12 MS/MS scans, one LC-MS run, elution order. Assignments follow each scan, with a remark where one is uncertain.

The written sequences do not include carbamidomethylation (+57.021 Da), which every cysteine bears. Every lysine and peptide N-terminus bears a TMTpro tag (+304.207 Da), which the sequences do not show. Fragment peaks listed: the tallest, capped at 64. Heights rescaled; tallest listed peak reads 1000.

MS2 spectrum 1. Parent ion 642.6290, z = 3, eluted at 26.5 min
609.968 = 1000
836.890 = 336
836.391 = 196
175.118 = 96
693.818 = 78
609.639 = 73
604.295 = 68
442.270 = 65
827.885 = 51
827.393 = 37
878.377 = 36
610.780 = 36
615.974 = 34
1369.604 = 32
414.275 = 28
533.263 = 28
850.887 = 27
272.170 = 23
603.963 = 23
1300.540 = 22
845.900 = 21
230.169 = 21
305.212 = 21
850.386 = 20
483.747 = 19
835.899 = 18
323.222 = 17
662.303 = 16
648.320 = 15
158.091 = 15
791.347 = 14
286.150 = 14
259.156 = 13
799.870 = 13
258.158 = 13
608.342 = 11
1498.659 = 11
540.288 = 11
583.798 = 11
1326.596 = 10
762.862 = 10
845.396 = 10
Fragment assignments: 175.118: y1+ +R, 533.263: y4+ +TQE, 662.303: y5+ +E, 791.347: y6+ +E, 878.377: y7+ +S, 610.780: y9++ +WR, 442.270: b1+ +H, 158.091: y1-NH3+, 286.150: y2-H2O+, 693.818: y11-H3PO4++, 608.342: b3-H3PO4+, 583.798: b7-H3PO4++, 648.320: b8-H3PO4++, 827.393: b11-H3PO4++, 414.275: a1+, 609.968: parent-H3PO4+++, 305.212: tag ion
Possible identities:
* HPS[+79.9663]WRSEETQER [99%]
Monoisotopic mass: 1924.8753 Da

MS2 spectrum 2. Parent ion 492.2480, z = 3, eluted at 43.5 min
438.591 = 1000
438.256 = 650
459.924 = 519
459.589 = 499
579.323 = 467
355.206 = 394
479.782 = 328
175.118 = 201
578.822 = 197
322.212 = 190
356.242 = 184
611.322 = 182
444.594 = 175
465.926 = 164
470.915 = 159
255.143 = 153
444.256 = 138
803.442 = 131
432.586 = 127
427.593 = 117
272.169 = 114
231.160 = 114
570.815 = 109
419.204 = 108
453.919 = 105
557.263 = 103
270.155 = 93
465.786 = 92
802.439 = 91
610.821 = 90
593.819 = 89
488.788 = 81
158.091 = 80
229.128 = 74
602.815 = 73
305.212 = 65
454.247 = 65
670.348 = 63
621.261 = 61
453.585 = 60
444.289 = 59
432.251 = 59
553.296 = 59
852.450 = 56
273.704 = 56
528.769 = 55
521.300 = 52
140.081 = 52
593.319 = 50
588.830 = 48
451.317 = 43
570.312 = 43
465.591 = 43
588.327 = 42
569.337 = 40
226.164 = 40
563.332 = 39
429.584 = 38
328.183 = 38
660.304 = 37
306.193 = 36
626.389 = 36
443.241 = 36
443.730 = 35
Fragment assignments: 175.118: y1+ +R, 272.169: y2+ +P, 419.204: y3+ +M[+15.9949], 621.261: y5+ +SD, 231.160: b1++ +R, 528.769: b6++, 158.091: y1-NH3+, 255.143: y2-NH3+, 355.206: y3-CH4SO+, 557.263: y5-CH4SO+, 670.348: y6-CH4SO+, 322.212: b3-H3PO4++, 479.782: b6-H3PO4++, 553.296: b7-H3PO4++, 459.589: parent-H3PO4+++, 470.915: parent-CH4SO+++, 305.212: tag ion, 459.924: parent-H3PO4+++ isotope
Possible identities:
* RIS[+79.9663]LSDM[+15.9949]PR [98%]
Monoisotopic mass: 1473.7336 Da

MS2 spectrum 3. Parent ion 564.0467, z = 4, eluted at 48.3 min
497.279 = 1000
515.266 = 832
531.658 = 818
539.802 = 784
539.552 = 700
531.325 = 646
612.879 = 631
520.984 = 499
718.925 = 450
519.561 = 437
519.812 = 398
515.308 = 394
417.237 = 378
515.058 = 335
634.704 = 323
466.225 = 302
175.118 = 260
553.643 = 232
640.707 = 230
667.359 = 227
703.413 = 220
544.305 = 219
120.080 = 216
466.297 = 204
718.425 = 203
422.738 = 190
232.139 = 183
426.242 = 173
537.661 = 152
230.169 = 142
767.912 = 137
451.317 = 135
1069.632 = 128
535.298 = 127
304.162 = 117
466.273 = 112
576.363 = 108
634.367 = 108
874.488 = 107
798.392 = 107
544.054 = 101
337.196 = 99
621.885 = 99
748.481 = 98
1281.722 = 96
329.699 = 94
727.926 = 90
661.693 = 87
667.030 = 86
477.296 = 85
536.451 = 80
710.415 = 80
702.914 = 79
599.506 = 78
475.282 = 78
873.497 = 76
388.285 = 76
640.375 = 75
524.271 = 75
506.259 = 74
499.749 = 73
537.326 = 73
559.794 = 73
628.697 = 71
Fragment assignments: 175.118: y1+ +R, 497.279: y4+ +PPQ, 466.225: y7++ +PRT[+79.9663], 477.296: b2+ +AT, 576.363: b3+ +V, 417.237: y7-H3PO4++, 612.879: b6-H3PO4++, 539.552: parent-H3PO4++++, 559.794: parent-NH3++++, 120.080: immonium F, 539.802: parent-H3PO4++++ isotope
Possible identities:
* ATVFKS[+79.9663]PRT[+79.9663]PPQR [90%]
Monoisotopic mass: 2252.1729 Da
Protein's organism: Homo sapiens

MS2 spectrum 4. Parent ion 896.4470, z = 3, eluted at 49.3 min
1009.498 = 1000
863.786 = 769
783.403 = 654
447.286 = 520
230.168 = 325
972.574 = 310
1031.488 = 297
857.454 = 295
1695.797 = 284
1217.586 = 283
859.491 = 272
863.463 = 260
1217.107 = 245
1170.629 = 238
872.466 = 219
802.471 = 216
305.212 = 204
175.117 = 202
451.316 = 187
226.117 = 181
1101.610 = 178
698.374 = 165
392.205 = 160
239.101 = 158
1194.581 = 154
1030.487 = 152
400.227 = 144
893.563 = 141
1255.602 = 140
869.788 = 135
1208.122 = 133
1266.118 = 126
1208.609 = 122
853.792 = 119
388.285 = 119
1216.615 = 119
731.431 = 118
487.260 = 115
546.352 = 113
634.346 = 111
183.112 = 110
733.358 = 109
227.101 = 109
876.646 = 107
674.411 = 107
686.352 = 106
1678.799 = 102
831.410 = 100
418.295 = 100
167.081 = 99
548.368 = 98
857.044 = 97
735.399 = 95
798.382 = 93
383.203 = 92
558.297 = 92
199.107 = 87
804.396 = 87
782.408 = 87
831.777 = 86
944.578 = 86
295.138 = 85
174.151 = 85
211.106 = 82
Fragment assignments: 175.117: y1+ +R, 400.227: y3+ +PQ, 487.260: y4+ +S, 558.297: y5+ +A, 686.352: y7+ +GA, 783.403: y8+ +P, 392.205: y8++, 1009.498: y10+ +PE, 1194.581: y12+ +GQ, 418.295: b1+ +L, 546.352: b2+ +Q, 674.411: b3+ +Q, 731.431: b4+ +G, 802.471: b5+ +A, 859.491: b6+ +G, 972.574: b7+ +L, 1101.610: b8+ +E, 1678.799: b13+, 383.203: y3-NH3+, 1170.629: b9-H3PO4+, 944.578: a7+, 863.786: parent-H3PO4+++, 199.107: int. PE-CO, 226.117: int. PQ, 227.101: int. PE, 305.212: tag ion
Possible identities:
* LQQGAGLES[+79.9663]PQGQPEPGAASPQR [90%]
Monoisotopic mass: 2686.3037 Da
Protein's organism: Homo sapiens

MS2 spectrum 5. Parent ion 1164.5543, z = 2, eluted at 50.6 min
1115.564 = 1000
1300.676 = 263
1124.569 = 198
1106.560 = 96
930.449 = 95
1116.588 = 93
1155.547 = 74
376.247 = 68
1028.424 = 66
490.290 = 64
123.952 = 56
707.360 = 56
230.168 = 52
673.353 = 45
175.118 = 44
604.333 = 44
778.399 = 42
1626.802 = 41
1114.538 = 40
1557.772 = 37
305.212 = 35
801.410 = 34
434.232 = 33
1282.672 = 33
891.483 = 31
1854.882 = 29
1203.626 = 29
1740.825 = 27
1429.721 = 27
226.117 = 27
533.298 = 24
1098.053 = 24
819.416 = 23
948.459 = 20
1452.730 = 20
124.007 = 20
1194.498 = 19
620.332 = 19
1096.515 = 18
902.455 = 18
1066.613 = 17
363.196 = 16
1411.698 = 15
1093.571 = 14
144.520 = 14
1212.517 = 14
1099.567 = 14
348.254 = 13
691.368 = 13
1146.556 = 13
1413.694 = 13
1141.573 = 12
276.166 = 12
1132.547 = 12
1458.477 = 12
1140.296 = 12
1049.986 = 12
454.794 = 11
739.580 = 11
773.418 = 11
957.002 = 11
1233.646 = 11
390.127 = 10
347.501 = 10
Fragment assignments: 175.118: y1+ +R, 276.166: y2+ +T, 363.196: y3+ +S, 434.232: y4+ +A, 533.298: y5+ +V, 620.332: y6+ +S, 707.360: y7+ +S, 778.399: y8+ +A, 891.483: y9+ +L, 1116.588: y11+ +PQ, 1203.626: y12+ +S, 1300.676: y13+ +P, 1429.721: y14+ +E, 1557.772: y15+ +Q, 376.247: b1+ +A, 490.290: b2+ +N, 604.333: b3+ +N, 1028.424: b6+ +S[+79.9663]QE, 1212.517: b8+ +PS, 1099.567: y11-NH3+, 1282.672: y13-H2O+, 1411.698: y14-H2O+, 1626.802: y16-H3PO4+, 1740.825: y17-H3PO4+, 1854.882: y18-H3PO4+, 673.353: b4-H3PO4+, 801.410: b5-H3PO4+, 930.449: b6-H3PO4+, 1114.538: b8-H3PO4+, 1194.498: b8-H2O+, 1452.730: b11-H3PO4+, 348.254: a1+, 1115.564: parent-H3PO4++, 1155.547: parent-H2O++, 226.117: int. PQ, 305.212: tag ion
Possible identities:
* ANNS[+79.9663]QEPSPQLASSVASTR [99%]
Monoisotopic mass: 2327.1079 Da
Protein's organism: Homo sapiens

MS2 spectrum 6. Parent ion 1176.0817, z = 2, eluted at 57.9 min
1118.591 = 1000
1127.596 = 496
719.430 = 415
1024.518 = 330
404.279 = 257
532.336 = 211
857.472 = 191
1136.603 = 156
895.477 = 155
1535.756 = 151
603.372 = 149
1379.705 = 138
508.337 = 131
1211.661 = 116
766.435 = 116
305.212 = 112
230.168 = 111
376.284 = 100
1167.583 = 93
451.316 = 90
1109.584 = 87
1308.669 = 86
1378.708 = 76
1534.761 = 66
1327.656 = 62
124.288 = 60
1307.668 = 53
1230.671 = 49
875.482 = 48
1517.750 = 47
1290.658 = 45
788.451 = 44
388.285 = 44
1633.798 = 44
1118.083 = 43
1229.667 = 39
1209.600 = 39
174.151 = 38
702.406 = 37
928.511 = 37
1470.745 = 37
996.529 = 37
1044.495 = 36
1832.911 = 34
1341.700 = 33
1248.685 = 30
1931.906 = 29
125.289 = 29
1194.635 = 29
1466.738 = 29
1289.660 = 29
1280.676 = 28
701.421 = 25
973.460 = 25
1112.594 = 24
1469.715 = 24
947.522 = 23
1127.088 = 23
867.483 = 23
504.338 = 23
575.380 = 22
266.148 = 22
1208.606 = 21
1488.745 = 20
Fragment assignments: 451.316: y1+ +K, 508.337: y2+ +G, 719.430: y4+ +PN, 973.460: y6+ +SS[+79.9663], 1044.495: y7+ +A, 1327.656: y10+ +PSV, 404.279: b1+ +V, 532.336: b2+ +Q, 603.372: b3+ +A, 766.435: b4+ +Y, 895.477: b5+ +E, 1024.518: b6+ +E, 1208.606: b8+ +PS, 1307.668: b9+ +V, 1378.708: b10+ +A, 701.421: y4-H2O+, 702.406: y4-NH3+, 788.451: y5-H3PO4+, 875.482: y6-H3PO4+, 1229.667: y10-H3PO4+, 1289.660: b9-H2O+, 1534.761: b12-H3PO4+, 376.284: a1+, 504.338: a2+, 575.380: a3+, 867.483: a5+, 996.529: a6+, 1127.088: parent-H3PO4++, 305.212: tag ion, 1230.671: y10-H3PO4+ isotope, 1290.658: b9-H2O+ isotope
Possible identities:
* VQAYEEPSVASS[+79.9663]PNGK [95%]
Monoisotopic mass: 2350.1703 Da
Protein's organism: Homo sapiens

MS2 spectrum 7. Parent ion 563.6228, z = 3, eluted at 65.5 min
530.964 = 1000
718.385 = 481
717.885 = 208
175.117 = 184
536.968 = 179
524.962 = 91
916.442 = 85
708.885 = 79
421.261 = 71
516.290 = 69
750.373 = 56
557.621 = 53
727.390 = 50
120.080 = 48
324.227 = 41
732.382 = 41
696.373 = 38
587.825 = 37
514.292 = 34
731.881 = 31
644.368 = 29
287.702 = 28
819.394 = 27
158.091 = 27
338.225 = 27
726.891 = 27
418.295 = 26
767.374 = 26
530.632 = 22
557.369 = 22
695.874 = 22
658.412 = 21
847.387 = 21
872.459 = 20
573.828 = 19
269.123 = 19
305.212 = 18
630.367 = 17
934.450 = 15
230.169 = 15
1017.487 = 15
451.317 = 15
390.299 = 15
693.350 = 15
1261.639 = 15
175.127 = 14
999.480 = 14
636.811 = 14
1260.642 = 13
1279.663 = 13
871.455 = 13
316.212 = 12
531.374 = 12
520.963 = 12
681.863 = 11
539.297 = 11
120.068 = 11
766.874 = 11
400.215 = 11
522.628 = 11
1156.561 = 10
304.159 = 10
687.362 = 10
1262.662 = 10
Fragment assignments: 175.117: y1+ +R, 304.159: y2+ +E, 693.350: y5+ +EFL, 750.373: y6+ +G, 418.295: b1+ +I, 287.702: b2++ +R, 338.225: b3++ +T, 636.811: b8++, 158.091: y1-NH3+, 400.215: y3-NH3+, 819.394: y7-H3PO4+, 916.442: y8-H3PO4+, 1017.487: y9-H3PO4+, 557.369: b2-NH3+, 658.412: b3-NH3+, 421.261: b5-H3PO4++, 514.292: b7-H3PO4++, 587.825: b8-H3PO4++, 644.368: b9-H3PO4++, 708.885: b10-H3PO4++, 390.299: a1+, 530.964: parent-H3PO4+++, 557.621: parent-H2O+++, 120.080: immonium F, 305.212: tag ion
Possible identities:
* IRTPS[+79.9663]GEFLER [95%]
Monoisotopic mass: 1687.8619 Da

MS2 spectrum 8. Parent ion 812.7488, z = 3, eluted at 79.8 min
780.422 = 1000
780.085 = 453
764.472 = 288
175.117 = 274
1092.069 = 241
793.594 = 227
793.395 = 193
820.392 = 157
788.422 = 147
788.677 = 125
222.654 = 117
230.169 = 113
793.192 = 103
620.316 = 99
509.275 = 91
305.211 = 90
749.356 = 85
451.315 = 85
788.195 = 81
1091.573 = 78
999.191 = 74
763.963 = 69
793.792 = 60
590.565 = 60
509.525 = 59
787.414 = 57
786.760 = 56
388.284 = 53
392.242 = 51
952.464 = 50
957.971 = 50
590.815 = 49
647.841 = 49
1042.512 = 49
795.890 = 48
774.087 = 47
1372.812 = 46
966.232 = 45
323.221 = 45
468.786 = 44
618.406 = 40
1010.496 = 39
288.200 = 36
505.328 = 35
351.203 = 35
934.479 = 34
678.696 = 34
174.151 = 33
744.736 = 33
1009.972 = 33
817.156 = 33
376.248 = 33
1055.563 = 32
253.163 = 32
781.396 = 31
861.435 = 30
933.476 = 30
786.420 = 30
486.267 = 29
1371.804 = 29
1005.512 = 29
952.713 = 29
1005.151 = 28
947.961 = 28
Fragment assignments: 175.117: y1+ +R, 468.786: y5++, 590.815: y7++ +ED, 647.841: y8++ +N, 392.242: b1+ +S, 505.328: b2+ +I, 618.406: b3+ +L, 780.085: parent-H3PO4+++, 305.211: tag ion, 780.422: parent-H3PO4+++ isotope
Possible identities:
* SILLES[+79.9663]DNEDEKLSR [90%]
Monoisotopic mass: 2435.2442 Da
Protein's organism: Homo sapiens

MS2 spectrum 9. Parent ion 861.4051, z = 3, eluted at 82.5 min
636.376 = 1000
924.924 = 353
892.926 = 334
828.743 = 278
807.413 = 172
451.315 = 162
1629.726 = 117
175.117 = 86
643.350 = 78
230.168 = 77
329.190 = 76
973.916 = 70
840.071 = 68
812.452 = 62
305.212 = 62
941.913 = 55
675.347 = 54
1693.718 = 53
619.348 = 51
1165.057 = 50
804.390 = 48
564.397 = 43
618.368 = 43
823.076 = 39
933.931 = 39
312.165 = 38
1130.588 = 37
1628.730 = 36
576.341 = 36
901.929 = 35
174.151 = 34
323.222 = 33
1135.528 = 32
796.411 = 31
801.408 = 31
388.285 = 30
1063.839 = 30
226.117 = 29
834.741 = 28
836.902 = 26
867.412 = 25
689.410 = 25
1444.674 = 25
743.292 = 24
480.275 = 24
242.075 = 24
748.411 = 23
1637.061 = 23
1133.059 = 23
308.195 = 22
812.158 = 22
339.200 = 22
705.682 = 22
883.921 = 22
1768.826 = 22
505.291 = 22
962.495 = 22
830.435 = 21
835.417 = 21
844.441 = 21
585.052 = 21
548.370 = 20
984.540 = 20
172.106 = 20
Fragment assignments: 175.117: y1+ +R, 329.190: y3+ +PG, 636.376: y6+ +PPL, 505.291: b2+ +AE, 689.410: b4+ +AL, 675.347: b9++, 804.390: b11++ +EE, 973.916: b14++ +GS[+79.9663]D, 312.165: y3-NH3+, 619.348: y6-NH3+, 1135.528: y11-H3PO4+, 867.412: b13-H3PO4++, 924.924: b14-H3PO4++, 828.743: parent-H3PO4+++, 840.071: parent-CH4SO+++, 308.195: int. PPL, 305.212: tag ion
Possible identities:
* AEALM[+15.9949]RELDEEGS[+79.9663]DPPLPGR [90%]
Monoisotopic mass: 2581.2056 Da
Protein's organism: Homo sapiens

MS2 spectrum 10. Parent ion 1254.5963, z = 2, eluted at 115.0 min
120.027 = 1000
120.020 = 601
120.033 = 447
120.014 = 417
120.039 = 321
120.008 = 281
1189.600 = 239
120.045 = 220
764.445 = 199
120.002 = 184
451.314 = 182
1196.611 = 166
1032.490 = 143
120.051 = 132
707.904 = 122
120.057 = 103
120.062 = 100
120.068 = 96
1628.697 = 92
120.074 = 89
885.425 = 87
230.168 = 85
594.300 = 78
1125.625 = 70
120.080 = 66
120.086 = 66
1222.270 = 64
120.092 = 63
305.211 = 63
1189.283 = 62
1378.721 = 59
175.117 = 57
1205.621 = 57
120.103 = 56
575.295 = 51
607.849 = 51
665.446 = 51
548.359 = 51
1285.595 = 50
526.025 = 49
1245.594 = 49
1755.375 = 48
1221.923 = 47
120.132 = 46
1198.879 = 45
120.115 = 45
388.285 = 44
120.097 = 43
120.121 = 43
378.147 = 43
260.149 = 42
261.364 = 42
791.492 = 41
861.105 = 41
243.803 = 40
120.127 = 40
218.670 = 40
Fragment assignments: 451.314: y1+ +K, 665.446: y3+ +TL, 1125.625: y7+, 594.300: b3+ +SSD, 885.425: b5+ +YQ, 1032.490: b6+ +F, 1378.721: y10-H3PO4+, 1285.595: b9-H3PO4+, 1205.621: parent-H3PO4++, 1245.594: parent-H2O++, 120.080: immonium F, 305.211: tag ion
Possible identities:
* SSDYQFPSS[+79.9663]PFTDTLK [70%]
* SSDYQFPS[+79.9663]SPFTDTLK [15%]
Protein's organism: Homo sapiens

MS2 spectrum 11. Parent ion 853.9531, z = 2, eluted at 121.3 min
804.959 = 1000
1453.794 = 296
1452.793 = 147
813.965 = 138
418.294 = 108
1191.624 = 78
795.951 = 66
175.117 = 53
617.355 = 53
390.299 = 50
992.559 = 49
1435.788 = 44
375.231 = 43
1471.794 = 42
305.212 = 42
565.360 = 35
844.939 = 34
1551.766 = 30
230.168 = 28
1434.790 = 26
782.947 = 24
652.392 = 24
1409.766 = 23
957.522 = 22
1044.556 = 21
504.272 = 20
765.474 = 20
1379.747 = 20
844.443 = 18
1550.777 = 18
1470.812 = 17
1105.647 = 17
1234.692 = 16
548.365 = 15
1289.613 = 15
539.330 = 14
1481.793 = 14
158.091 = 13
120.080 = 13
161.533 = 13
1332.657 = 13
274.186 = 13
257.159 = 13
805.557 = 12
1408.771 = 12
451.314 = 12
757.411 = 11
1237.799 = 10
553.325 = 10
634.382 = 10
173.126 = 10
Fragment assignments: 175.117: y1+ +R, 274.186: y2+ +V, 375.231: y3+ +T, 504.272: y4+ +E, 617.355: y5+ +L, 418.294: b1+ +I, 565.360: b2+ +F, 652.392: b3+ +S, 765.474: b4+ +L, 1332.657: b9+, 158.091: y1-NH3+, 257.159: y2-NH3+, 757.411: y7-H3PO4+, 844.443: y8-H3PO4+, 957.522: y9-H3PO4+, 1044.556: y10-H3PO4+, 1191.624: y11-H3PO4+, 634.382: b3-H2O+, 992.559: b7-H3PO4+, 1105.647: b8-H3PO4+, 1234.692: b9-H3PO4+, 1434.790: b11-H3PO4+, 390.299: a1+, 804.959: parent-H3PO4++, 844.939: parent-H2O++, 120.080: immonium F, 305.212: tag ion, 1435.788: b11-H3PO4+ isotope
Possible identities:
* IFSLSGT[+79.9663]LETVR [65%]
* IFSLS[+79.9663]GTLETVR [35%]

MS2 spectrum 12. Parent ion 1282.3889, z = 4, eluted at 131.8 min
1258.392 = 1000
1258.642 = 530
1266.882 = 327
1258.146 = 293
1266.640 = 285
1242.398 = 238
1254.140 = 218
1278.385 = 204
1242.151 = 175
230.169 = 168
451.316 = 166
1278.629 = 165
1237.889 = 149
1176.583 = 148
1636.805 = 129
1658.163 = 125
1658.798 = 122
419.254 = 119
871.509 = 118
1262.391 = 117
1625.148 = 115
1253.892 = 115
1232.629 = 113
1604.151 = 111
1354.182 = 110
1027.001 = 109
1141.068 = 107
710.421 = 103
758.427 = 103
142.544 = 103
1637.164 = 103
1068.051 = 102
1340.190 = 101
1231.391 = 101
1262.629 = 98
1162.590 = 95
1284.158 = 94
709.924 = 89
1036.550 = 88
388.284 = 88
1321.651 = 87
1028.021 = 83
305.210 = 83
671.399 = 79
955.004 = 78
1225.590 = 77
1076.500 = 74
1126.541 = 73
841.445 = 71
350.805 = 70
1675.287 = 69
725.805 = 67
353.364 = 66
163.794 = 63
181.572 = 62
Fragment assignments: 451.316: y1+ +K, 671.399: y3+ +GY, 758.427: y4+ +S, 871.509: y5+ +L, 709.924: y7++ +KD, 955.004: y11++, 1068.051: y13++ +PE, 419.254: b1+ +N, 1027.001: b14-H3PO4++, 1232.629: b18-H3PO4++, 305.210: tag ion, 710.421: y7++ isotope
Possible identities:
* NVS[+79.9663]TGSAENEEKSEVQAIIESTPELDM[+15.9949]DKDLSGYK [40%]
* NVSTGS[+79.9663]AENEEKSEVQAIIESTPELDM[+15.9949]DKDLSGYK [25%]
* NVST[+79.9663]GSAENEEKSEVQAIIESTPELDM[+15.9949]DKDLSGYK [15%]
* NVSTGSAENEEKS[+79.9663]EVQAIIESTPELDM[+15.9949]DKDLSGYK [5%]
Protein's organism: Homo sapiens

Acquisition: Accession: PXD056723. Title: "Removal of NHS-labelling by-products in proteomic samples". The study's record names Homo sapiens and Bos taurus. Recorded for this sample: strain: Expi293; material: cell line tryptic peptides; treatment: pooled quench conditions; extract: phosphopeptide enriched (Zr IMAC); pooled channels: Tris, hydroxylamine, methylamine quench. The proteins underwent trypsin digestion. The instrument was Orbitrap Ascend, and the fragmentation method was HCD.